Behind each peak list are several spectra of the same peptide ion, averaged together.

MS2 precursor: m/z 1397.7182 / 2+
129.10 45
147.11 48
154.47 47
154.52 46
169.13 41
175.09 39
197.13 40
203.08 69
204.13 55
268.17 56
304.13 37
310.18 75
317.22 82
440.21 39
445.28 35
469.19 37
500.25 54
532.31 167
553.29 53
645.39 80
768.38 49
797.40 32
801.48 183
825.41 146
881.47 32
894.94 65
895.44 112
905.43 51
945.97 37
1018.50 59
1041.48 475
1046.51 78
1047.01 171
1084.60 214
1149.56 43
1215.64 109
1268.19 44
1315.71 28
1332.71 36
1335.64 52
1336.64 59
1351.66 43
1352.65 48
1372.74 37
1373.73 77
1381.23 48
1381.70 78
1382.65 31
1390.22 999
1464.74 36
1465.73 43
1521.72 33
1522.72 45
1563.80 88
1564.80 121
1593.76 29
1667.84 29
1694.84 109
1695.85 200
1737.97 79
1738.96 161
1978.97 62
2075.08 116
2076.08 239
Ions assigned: 147.11 [y1 +K]; 204.13 [y2 +G]; 317.22 [y3 +L]; 445.28 [y4 +Q]; 532.31 [y5 +S]; 645.39 [y6 +I]; 801.48 [y8 +GV]; 1084.60 [y11 +PAD]; 500.25 [b4]; 825.41 [b7 +PID]; 1041.48 [b9 +TD]; 1351.66 [b12 +PNV]; 1464.74 [b13 +L]; 1563.80 [b14 +V]; 129.10 [y1-H2O]; 895.44 [b16-H2O^2]; 440.21 [internal PADGV]; 553.29 [internal PADGVI]; 1352.65 [b12+i]; 1465.73 [b13+i]; 1564.80 [b14+i]
Best candidate: DEVRPIDTDPNVLVM[+15.9949]PADGVISQLGK (99%)
Modifications: oxidation on M15

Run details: Sample: Escherichia coli. Fragmentation | HCD.